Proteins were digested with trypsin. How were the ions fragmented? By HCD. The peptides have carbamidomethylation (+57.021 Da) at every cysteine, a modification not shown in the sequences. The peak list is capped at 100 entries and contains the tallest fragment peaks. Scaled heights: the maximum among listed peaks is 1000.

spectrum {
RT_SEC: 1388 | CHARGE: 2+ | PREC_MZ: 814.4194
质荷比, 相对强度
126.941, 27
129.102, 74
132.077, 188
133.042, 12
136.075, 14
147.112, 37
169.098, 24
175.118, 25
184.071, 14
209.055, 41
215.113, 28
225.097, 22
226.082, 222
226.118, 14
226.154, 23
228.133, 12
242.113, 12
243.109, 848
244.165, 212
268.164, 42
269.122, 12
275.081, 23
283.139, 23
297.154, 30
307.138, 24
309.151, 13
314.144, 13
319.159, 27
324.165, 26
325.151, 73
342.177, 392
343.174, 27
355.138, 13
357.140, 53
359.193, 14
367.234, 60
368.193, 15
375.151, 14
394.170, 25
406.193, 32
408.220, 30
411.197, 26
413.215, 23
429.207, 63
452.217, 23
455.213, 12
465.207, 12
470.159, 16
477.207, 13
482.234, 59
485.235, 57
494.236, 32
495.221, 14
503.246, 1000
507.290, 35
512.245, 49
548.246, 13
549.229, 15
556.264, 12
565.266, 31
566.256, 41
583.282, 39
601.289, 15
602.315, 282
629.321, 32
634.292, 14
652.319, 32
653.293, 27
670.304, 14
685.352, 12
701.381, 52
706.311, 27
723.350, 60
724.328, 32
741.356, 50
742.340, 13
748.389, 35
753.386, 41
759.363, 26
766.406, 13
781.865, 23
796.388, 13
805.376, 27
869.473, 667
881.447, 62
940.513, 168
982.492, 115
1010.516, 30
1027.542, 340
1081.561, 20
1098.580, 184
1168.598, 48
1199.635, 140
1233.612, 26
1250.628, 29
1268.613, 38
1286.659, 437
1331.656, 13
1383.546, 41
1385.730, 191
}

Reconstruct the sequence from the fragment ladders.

The precursor, m/z 814.4194 with charge state 2+, has neutral mass 1626.824 Da.

The y ions, taken from the C-terminus, build up from water plus a proton (19.018):
y1 147.112: +128.094 = K
y3 319.159: +172.047 = a gap that fits D + G (order open)
y4 406.193: +87.034 = S
y5 503.246: +97.053 = P
y6 602.315: +99.069 = V
y7 701.381: +99.066 = V
y9 869.473: +168.092 = a gap that fits A + P (order open)
y10 940.513: +71.040 = A
y11 1027.542: +87.029 = S
y12 1098.580: +71.038 = A
y13 1199.635: +101.055 = T
y14 1286.659: +87.024 = S
y15 1385.730: +99.071 = V
Mass difference, last y ion to MH+: 242.10 = a gap that fits N + Q (order open)

b series read N-terminus first; origin at a proton (1.007):
b2 243.109: +242.102 = a gap that fits N + Q (order open)
b3 342.177: +99.068 = V
b4 429.207: +87.030 = S
b6 601.289: +172.082 = a gap that fits A + T (order open)
b8 759.363: +158.074 = a gap that fits A + S, or G + T (order open)

Result: {242.102}VSTASA{168.092}VVPS{172.047}K, incomplete where a mass is shown.

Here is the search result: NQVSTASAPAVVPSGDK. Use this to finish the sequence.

NQ accounts for the 242.102 gap (calc. 242.102).
PA accounts for the 168.092 gap (calc. 168.090).
GD accounts for the 172.047 gap (calc. 172.048).
Total: 1626.821 Da calculated, 1626.824 Da from the precursor.

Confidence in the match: 99%
Assignments:
y1-H2O	129.102
y1	147.112
internal-AP	169.098
a2	215.113
b2-H2O	225.097
b2-NH3	226.082
internal-QV	228.133
internal-PSG	242.113
b2	243.109
internal-PAV	268.164
y3	319.159
b3-H2O	324.165
b3-NH3	325.151
b3	342.177
internal-PSGD	357.140
internal-VSTA	359.193
internal-PAVV	367.234
y4	406.193
b4-H2O	411.197
b4	429.207
y5-H2O	485.235
y5	503.246
b5-H2O	512.245
b6-H2O	583.282
b6	601.289
y6	602.315
y7	701.381
b8-H2O	741.356
b8-NH3	742.340
y16-H2O^2	748.389
b8	759.363
y9	869.473
y10	940.513
y11-NH3	1010.516
y11	1027.542
y12-NH3	1081.561
y12	1098.580
y13	1199.635
y14	1286.659
y15	1385.730